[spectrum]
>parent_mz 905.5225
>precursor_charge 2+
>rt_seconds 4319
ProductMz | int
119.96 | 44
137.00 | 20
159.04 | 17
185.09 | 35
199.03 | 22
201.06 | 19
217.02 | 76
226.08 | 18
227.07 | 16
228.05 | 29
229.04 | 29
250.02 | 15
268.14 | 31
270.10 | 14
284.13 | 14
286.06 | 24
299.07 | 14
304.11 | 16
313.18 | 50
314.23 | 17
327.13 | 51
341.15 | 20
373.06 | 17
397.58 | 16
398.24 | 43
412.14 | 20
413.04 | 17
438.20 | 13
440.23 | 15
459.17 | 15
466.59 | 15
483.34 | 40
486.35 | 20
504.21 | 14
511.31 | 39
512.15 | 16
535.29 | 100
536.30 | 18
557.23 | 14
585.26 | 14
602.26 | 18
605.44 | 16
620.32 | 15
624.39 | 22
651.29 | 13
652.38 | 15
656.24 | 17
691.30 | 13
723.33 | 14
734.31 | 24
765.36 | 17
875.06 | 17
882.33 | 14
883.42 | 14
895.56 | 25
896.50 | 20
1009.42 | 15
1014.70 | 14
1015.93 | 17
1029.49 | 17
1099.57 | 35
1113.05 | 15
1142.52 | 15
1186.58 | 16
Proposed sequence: IGGIVALSGFC(+57.02)SIPGILK(+8.01) 99%
Modifications: carbamidomethylation on C11 and a heavy SILAC label on K18
Elemental formula: C77[13C]6H140N18[15N]2O22S
Calculated monoisotopic mass: 1809.0314 Da
Mass error: -0.5 ppm
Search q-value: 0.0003
Observed mass: 1809.030 Da
Order not shown by the fragments: I1-G3, G9-F10, C11-I13, G15-I16, L17-K18
Peaks accounted for:
119.96	immonium F
137.00	y1-H2O
228.05	b3
268.14	y2
313.18	a4
341.15	b4
438.20	y4
440.23	b5
483.34	a6
511.31	b6
512.15	b6 M+1
535.29	y5
536.30	y5 M+1
624.39	b7
895.56	y8
1099.57	y10
1186.58	y11

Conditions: The sample derives from Saccharomyces cerevisiae. Recorded for this sample: material: chromatin fraction. Enzyme used for proteolysis: trypsin. These are HCD spectra acquired on Orbitrap Fusion. Expect fragment mass errors of up to 0.5 m/z.